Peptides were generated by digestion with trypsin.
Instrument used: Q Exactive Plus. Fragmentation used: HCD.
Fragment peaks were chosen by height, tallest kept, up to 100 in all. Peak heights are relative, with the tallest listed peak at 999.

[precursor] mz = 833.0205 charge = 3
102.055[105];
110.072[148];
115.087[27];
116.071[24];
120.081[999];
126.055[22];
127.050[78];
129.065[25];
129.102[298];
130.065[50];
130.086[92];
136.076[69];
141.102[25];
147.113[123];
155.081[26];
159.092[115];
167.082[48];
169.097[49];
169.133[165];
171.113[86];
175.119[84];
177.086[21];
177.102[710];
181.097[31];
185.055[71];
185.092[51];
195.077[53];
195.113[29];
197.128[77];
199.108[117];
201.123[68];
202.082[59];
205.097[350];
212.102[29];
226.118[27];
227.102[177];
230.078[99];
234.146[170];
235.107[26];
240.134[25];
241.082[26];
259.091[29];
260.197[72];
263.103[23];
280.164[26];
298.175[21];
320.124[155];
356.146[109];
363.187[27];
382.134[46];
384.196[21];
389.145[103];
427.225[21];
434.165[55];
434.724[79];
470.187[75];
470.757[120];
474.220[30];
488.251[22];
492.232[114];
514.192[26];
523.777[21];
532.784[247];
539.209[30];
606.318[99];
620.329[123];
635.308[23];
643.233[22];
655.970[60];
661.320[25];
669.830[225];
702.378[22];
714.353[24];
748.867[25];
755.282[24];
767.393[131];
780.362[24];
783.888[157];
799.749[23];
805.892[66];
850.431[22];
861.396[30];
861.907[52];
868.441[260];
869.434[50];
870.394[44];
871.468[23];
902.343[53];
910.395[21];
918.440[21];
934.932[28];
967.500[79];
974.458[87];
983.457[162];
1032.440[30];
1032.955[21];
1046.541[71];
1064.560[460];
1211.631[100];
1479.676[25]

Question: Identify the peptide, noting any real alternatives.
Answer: GFDNPEENS(ph)SEFPVTFKEESK [probable]; alternatively GFDNPEENSS(ph)EFPVTFKEESK [unlikely]

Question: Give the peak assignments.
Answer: 102.06: imm E, 120.08: imm F, 129.10: y1-H2O, 130.09: y1-NH3, 147.11: y1, 169.13: internal PV-CO, 177.10: a2, 197.13: internal PV, 199.11: internal PE-CO, 201.12: internal VT, 202.08: internal DN-CO, 205.10: b2, 212.10: internal NP, 227.10: internal PE, 230.08: internal DN, 234.15: y2, 235.11: internal FD-CO, 241.08: internal EE-H2O, 259.09: internal EE, 263.10: internal FD, 280.16: internal PVT-H2O, 298.18: internal PVT, 320.12: b3, 356.15: internal PEE, 363.19: y3, 384.20: y6(2+), 434.17: b4, 434.72: y7(2+), 470.19: internal NPEE, 474.22: y4-H2O, 492.23: y4, 514.19: b5-NH3, 523.78: y9-H2O(2+), 532.78: y9(2+), 606.32: y10(2+), 620.33: y5, 643.23: b6-NH3, 702.38: internal PVTFKE, 714.35: y12(2+), 748.87: y13-H3PO4(2+), 767.39: y6, 805.89: y14-H3PO4(2+), 850.43: y7-H2O, 868.44: y7, 910.40: y15-H2O(2+), 934.93: y16-H3PO4(2+), 967.50: y8, 983.46: y17-H3PO4(2+), 1032.44: y17(2+), 1064.56: y9, 1211.63: y10

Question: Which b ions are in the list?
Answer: b2, b3 and b4.